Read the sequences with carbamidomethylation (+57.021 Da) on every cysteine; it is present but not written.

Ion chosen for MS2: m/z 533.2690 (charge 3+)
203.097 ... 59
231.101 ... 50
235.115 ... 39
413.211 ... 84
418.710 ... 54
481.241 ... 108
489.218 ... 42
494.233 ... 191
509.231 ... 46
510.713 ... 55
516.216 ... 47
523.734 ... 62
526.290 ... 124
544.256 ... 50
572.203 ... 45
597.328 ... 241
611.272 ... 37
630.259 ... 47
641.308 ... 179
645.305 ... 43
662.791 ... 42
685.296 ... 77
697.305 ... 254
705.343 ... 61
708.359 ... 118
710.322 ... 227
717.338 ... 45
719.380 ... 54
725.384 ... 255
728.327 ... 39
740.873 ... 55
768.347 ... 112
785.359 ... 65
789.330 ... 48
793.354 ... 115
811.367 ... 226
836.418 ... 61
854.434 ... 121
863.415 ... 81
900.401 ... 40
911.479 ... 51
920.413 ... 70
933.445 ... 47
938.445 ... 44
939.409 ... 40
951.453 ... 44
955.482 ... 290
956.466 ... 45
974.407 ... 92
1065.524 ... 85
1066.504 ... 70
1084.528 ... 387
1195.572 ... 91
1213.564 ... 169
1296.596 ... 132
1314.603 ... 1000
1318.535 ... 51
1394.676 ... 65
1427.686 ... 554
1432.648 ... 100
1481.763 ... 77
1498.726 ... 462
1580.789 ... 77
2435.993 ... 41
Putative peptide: VALTEETEQAIHEK (prob. 99%)
Modified residues: none | Elemental formula: C68H112N18O26 | Calculated monoisotopic mass: 1596.7995 Da | Matched intensity: 57% | From protein: Mitochondrial K+-H+ exchange-related-domain-containing protein (PDIGIT_LOCUS338, A0A9W4XG48) | Residues: 316-329 | Taxon: Periconia digitata | Observed mass: 1596.785 Da | Order not fixed by the main ion series: H12-K14
Fragment annotation:
mz,ion
413.211,y3
526.290,y4
597.328,y5
725.384,y6
854.434,y7
955.482,y8
1084.528,y9
1213.564,y10
1314.603,y11
1427.686,y12
1498.726,y13
708.359,y6-NH3
836.418,y7-H2O
418.710,y7-H2O^2
938.445,y8-NH3
1066.504,y9-H2O
1195.572,y10-H2O
1296.596,y11-H2O
705.343,y12-H2O^2
740.873,y13-H2O^2
717.338,b13-H2O^2

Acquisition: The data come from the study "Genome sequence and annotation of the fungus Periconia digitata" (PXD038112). Source species: Periconia digitata. Conditions of this sample: strain: Y3 (CNCM I-4278); material: mycelium. The digesting enzyme was trypsin. What were the spectra measured on? timsTOF Pro.